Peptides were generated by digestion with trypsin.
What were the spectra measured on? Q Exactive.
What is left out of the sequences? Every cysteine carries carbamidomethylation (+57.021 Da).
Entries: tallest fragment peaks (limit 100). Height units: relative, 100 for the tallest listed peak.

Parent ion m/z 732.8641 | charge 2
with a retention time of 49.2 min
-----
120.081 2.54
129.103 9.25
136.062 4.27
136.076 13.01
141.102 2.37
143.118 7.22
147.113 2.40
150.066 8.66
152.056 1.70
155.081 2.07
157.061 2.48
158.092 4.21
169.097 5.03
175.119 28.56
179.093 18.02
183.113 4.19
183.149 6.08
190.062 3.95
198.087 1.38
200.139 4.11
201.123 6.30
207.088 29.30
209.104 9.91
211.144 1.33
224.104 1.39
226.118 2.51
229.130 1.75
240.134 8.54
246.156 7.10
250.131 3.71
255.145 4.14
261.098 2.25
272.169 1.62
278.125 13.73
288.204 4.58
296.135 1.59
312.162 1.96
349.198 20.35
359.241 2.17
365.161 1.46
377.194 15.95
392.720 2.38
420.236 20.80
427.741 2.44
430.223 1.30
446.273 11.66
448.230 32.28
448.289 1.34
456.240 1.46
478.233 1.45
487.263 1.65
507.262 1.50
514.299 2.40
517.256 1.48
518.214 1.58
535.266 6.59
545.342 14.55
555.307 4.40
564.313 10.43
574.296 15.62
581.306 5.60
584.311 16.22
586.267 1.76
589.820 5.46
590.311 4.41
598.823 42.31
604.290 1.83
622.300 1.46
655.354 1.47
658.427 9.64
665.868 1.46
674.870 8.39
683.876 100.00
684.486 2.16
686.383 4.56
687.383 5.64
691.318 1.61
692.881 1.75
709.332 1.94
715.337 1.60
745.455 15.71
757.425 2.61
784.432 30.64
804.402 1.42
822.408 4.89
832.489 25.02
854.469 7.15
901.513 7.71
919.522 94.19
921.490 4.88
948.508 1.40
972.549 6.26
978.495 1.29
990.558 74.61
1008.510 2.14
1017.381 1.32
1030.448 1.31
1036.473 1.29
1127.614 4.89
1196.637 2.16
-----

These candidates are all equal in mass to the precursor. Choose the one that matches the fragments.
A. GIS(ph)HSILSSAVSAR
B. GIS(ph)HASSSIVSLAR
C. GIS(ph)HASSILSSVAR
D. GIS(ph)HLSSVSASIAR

The peptide is GIS(ph)HASSSIVSLAR (B). b and y ions that find a matching peak: 5 for A, 12 for B, 8 for C and 7 for D.

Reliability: almost certain
Labelled peaks: 175.119 is y1 +R, 246.156 is y2 +A, 359.241 is y3 +L, 446.273 is y4 +S, 545.342 is y5 +V, 658.427 is y6 +I, 745.455 is y7 +S, 832.489 is y8 +S, 919.522 is y9 +S, 990.558 is y10 +A, 1127.614 is y11 +H, 564.313 is y11(2+), 158.092 is y1-NH3, 229.130 is y2-NH3, 901.513 is y9-H2O, 972.549 is y10-H2O, 555.307 is y11-H2O(2+), 1196.637 is y12-H3PO4, 598.823 is y12-H3PO4(2+), 240.134 is b3-H3PO4, 377.194 is b4-H3PO4, 448.230 is b5-H3PO4, 535.266 is b6-H3PO4, 622.300 is b7-H3PO4, 709.332 is b8-H3PO4, 822.408 is b9-H3PO4, 1008.510 is b11-H3PO4, 143.118 is a2, 683.876 is precursor-H3PO4(2+), 183.113 is SI-H2O internal, 201.123 is SI internal, 209.104 is HA internal, 278.125 is HAS-H2O internal, 296.135 is HAS internal